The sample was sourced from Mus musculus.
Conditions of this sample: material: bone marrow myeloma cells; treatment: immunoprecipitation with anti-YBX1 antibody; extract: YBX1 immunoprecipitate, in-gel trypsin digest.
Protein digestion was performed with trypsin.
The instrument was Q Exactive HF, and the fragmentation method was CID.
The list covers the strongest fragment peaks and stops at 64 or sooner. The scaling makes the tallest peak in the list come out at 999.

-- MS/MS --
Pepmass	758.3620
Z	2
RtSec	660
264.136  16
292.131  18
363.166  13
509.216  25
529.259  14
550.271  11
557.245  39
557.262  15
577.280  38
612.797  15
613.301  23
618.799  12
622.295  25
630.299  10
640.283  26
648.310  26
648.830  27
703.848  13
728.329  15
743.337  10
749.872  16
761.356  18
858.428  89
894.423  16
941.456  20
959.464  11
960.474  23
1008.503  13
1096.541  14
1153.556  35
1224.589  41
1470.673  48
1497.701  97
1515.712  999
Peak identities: y4 at 509.216, y5 at 622.295, y7 at 858.428, y8 at 959.464, y9 at 1096.541, y10 at 1153.556, y10 2+ at 577.280, y11 at 1224.589, y11 2+ at 612.797, y12 2+ at 648.310, b2 at 292.131, b3 at 363.166, b5 at 557.245, b8 at 894.423, y8-H2O at 941.456, b6-H2O at 640.283, a2 at 264.136, parent at 1515.712
Possible identities:
1) (cam)-YAAGHTVHLSSC(cam)R (85%)
2) anything else (15%)
Formula: C63H98N22O20S | Theoretical neutral mass: 1514.7048 Da | Error: +3.0 ppm | Share of listed intensity explained: 80% | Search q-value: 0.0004 | Protein's organism: Mus musculus | Neutral mass: 1514.709 Da